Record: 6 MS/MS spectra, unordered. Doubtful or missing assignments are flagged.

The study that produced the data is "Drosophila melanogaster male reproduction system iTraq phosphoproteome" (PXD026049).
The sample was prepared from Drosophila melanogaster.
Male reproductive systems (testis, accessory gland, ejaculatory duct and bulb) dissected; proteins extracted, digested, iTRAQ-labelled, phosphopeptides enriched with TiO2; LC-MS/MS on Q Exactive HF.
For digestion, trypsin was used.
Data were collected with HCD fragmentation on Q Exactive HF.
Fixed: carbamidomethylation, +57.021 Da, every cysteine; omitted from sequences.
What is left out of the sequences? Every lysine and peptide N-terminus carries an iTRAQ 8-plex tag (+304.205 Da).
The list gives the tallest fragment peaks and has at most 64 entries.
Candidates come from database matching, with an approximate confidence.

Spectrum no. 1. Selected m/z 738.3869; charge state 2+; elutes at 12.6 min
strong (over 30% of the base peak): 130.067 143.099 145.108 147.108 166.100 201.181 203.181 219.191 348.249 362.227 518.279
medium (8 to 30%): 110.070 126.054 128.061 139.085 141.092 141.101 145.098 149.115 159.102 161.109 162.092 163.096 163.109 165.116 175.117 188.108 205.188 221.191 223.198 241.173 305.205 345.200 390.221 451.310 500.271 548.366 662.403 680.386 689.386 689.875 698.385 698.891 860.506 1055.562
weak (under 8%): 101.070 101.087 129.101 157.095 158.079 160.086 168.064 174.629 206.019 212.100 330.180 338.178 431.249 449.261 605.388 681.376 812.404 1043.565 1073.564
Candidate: GSS[Phospho]PTGGPK
Match confidence: highly likely, 90%
Other contenders: none
Precursor mass error: -3.4 ppm
Explained intensity: 16%
Matched peaks: 451.31 (y1); 548.37 (y2); 605.39 (y3); 662.40 (y4); 860.51 (y6); 362.23 (b1); 449.26 (b2); 431.25 (b2-H2O); 518.28 (b3-H3PO4); 689.39 (p-H3PO4^2)

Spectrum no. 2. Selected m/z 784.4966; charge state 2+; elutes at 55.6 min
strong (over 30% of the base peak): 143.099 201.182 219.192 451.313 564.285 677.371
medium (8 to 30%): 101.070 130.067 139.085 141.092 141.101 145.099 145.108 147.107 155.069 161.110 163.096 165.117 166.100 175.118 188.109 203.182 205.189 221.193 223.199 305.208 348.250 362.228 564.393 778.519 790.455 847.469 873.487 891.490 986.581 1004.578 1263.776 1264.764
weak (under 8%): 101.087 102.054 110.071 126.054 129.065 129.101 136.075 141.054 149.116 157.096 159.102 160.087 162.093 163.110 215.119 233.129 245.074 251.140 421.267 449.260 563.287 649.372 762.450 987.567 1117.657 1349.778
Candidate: GSDLITIIK
Match confidence: almost certain, 99%
Other contenders: none
Precursor mass error: -1.3 ppm
Explained intensity: 32%
Matched peaks: 451.31 (y1); 564.39 (y2); 778.52 (y4); 362.23 (b1); 449.26 (b2); 564.29 (b3); 677.37 (b4); 790.46 (b5); 891.49 (b6); 1004.58 (b7); 1117.66 (b8); 873.49 (b6-H2O); 986.58 (b7-H2O); 421.27 (a2); 649.37 (a4); 762.45 (a5); 305.21 (cleaved tag)

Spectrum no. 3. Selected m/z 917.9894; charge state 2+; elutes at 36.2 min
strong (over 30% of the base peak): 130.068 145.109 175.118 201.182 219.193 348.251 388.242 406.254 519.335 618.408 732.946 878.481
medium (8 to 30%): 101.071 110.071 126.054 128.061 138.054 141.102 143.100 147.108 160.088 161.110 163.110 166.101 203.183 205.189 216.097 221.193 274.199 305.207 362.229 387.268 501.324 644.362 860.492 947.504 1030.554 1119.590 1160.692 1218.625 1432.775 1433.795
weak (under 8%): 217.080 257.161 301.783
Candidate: TLVATS[Phospho]PHQEIVR
Match confidence: highly likely, 95%
Other contenders: none
Precursor mass error: -0.8 ppm
Explained intensity: 29%
Matched peaks: 175.12 (y1); 387.27 (y3); 644.36 (y5); 878.48 (y7); 406.25 (b1); 519.34 (b2); 618.41 (b3); 257.16 (y2-NH3); 947.50 (y8-H3PO4); 1119.59 (y10-H3PO4); 1218.63 (y11-H3PO4); 501.32 (b2-H2O); 101.07 (immonium Q); 110.07 (immonium H)

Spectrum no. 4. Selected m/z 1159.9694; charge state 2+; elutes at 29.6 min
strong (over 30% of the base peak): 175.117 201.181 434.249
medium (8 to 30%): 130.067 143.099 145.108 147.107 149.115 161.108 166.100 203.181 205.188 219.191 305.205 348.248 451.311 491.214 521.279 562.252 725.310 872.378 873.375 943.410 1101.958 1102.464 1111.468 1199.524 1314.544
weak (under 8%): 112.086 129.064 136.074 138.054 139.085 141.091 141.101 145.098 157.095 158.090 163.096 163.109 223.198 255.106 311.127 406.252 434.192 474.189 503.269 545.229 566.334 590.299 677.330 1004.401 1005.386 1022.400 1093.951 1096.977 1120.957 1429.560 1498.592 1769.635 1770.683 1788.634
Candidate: ESSS[Phospho]DDDQQAFYAGGSDR
Match confidence: about even, 50%
Other contenders: ESS[Phospho]SDDDQQAFYAGGSDR (about even, 45%)
Matched peaks (top candidate): 175.12 (y1); 434.19 (y4); 491.21 (y5); 562.25 (y6); 725.31 (y7); 872.38 (y8); 943.41 (y9); 1199.52 (y11); 1314.54 (y12); 434.25 (b1); 521.28 (b2); 158.09 (y1-NH3); 474.19 (y5-NH3); 545.23 (y6-NH3); 503.27 (b2-H2O); 590.30 (b3-H2O); 677.33 (b4-H3PO4); 1022.40 (b7-H3PO4); 406.25 (a1); 129.06 (internal-AG); 112.09 (immonium R-NH3); 136.07 (immonium Y); 873.38 (y8 13C)

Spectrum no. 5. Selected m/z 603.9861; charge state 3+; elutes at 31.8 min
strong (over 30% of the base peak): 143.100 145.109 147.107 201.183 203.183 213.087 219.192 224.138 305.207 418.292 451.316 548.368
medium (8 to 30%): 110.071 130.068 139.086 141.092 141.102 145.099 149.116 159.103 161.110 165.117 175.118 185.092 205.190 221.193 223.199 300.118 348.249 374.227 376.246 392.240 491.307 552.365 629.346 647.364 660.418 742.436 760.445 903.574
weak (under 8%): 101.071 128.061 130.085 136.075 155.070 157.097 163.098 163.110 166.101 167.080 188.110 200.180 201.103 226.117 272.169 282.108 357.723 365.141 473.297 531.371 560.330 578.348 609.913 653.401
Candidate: SVSS[Phospho]LPDSTTK
Match confidence: more likely than not, 80%
Other contenders: SVS[Phospho]SLPDSTTK (less likely, 10%); SVSSLPDS[Phospho]TTK (less likely, 10%)
Matched peaks (top candidate): 451.32 (y1); 552.37 (y2); 653.40 (y3); 392.24 (b1); 491.31 (b2); 578.35 (b3); 473.30 (b2-H2O); 560.33 (b3-H2O); 647.36 (b4-H3PO4); 760.45 (b5-H3PO4)

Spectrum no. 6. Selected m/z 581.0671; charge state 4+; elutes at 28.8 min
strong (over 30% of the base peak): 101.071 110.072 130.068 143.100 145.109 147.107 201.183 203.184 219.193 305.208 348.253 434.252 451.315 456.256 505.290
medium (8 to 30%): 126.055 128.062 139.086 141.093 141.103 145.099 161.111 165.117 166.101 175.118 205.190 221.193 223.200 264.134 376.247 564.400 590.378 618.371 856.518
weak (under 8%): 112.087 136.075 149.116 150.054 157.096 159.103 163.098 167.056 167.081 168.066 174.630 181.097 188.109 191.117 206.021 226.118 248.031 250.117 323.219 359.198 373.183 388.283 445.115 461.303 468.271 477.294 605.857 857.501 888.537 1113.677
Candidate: EALQPTS[Phospho]PPQKPPSR
Match confidence: more likely than not, 80%
Other contenders: EALQPT[Phospho]SPPQKPPSR (less likely, 20%)
Matched peaks (top candidate): 175.12 (y1); 359.20 (y3); 456.26 (y4); 888.54 (y5); 1113.68 (y7); 605.86 (y8^2); 434.25 (b1); 505.29 (b2); 618.37 (b3); 477.29 (a2); 590.38 (a3); 101.07 (immonium Q); 112.09 (immonium R-NH3)